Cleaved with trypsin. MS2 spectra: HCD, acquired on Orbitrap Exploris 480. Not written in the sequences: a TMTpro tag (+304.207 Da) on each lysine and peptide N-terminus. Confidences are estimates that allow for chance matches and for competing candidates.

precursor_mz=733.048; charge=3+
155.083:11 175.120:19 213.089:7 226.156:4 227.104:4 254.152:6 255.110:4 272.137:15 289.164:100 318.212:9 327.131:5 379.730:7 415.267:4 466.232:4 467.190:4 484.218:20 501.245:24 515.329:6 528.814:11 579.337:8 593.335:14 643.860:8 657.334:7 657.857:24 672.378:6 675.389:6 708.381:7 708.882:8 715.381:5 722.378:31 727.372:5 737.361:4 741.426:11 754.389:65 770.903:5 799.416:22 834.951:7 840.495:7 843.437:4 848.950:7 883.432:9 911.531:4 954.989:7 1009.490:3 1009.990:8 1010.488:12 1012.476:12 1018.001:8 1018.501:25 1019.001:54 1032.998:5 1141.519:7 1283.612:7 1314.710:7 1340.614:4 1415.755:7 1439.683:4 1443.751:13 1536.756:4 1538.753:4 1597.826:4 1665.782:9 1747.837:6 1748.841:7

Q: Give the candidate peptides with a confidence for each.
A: ARPEVAQEEEPGVPDNR (confident, 99%)

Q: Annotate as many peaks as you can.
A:
  175.120 y1
  289.164 y2
  501.245 y4
  657.334 y6
  754.389 y7
  883.432 y8
  1012.476 y9
  1141.519 y10
  1340.614 y12
  1439.683 y13
  1665.782 y15
  379.730 b4^2
  528.814 b7^2
  593.335 b8^2
  1314.710 b9
  657.857 b9^2
  1443.751 b10
  722.378 b10^2
  770.903 b11^2
  1597.826 b12
  799.416 b12^2
  848.950 b13^2
  954.989 b15^2
  272.137 y2-NH3
  484.218 y4-NH3
  737.361 y7-NH3
  515.329 b2-NH3
  741.426 b4-NH3
  840.495 b5-NH3
  911.531 b6-NH3
  1415.755 a10
  727.372 precursor-NH3^3
  155.083 int. PG
  213.089 int. PD
  227.104 int. PE
  254.152 int. PGV
  327.131 int. PDN
  466.232 int. PGVPD

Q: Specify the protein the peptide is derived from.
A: Serine/threonine-protein kinase LMTK3 (Lmtk3, Q5XJV6), residues 1139 to 1155.

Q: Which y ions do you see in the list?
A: y1, y2, y4, y6, y7, y8, y9, y10, y12, y13 and y15.

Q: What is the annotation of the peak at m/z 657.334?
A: For m/z 657.334, the assignment is y6: the last 6 residues (GVPDNR), charge 1+.

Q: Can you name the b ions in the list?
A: b4, b7, b8, b9, b10, b11, b12, b13 and b15.